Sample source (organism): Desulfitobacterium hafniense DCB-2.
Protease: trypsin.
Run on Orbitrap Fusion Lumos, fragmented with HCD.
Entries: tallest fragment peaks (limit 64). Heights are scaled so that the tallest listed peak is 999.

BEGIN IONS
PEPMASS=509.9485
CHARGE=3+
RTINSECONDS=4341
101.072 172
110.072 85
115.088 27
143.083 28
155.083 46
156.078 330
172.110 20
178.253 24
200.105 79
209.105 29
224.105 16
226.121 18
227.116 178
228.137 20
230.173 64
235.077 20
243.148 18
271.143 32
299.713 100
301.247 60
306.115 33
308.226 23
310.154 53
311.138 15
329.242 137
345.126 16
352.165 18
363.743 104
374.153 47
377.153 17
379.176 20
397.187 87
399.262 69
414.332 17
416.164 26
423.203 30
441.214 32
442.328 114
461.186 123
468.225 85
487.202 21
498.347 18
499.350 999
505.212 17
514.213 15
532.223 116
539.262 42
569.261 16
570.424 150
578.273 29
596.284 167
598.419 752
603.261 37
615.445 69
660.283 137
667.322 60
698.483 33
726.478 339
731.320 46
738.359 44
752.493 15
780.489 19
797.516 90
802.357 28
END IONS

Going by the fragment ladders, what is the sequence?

Precursor m/z = 509.9485, charge = 3+, neutral mass = 1526.824 Da.

The y series goes from the C-terminus, and its starting value is water plus a proton (19.018):
y1 156.078: +137.060 = H
y2 227.116: +71.038 = A
y3 374.153: +147.037 = M(+15.99)
y4 461.186: +87.033 = S
y5 532.223: +71.037 = A
y6 603.261: +71.038 = A
y7 660.283: +57.022 = G
y8 731.320: +71.037 = A
y9 802.357: +71.037 = A
From the final y ion to the full peptide (MH+): 725.47 = residues left unassigned

b series, N-terminal residue first, counted from a proton (1.007):
b1 329.242: +328.235 = V with the terminal +229.16
b2 442.328: +113.086 = L/I
b3 499.350: +57.022 = G
b4 598.419: +99.069 = V
b5 726.478: +128.059 = Q
b6 797.516: +71.038 = A

The match is [TMT6plex]-VIGVQAAGAASM[Oxidation]AH (calculated mass 1526.808 Da). Telling L from I takes more than these masses.

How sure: firm
What each peak is: 101.072 [imm. Q] | 110.072 [imm. H] | 115.088 [AA-28 internal] | 143.083 [AA internal] | 156.078 [y1] | 172.110 [QA-28 internal] | 200.105 [QA internal] | 209.105 [y2-18] | 227.116 [y2] | 228.137 [VQ internal] | 230.173 [intact tag] | 235.077 [SM[Oxidation] internal] | 271.143 [QAA internal] | 301.247 [a1] | 306.115 [ASM[Oxidation] internal] | 310.154 [y3-64] | 329.242 [b1] | 374.153 [y3] | 377.153 [AASM[Oxidation] internal] | 397.187 [y4-64] | 414.332 [a2] | 442.328 [b2] | 461.186 [y4] | 468.225 [y5-64] | 499.350 [b3] | 514.213 [y5-18] | 532.223 [y5] | 539.262 [y6-64] | 570.424 [a4] | 596.284 [y7-64] | 598.419 [b4] | 603.261 [y6] | 660.283 [y7] | 667.322 [y8-64] | 698.483 [a5] | 726.478 [b5] | 731.320 [y8] | 738.359 [y9-64] | 780.489 [b6-17] | 797.516 [b6] | 802.357 [y9]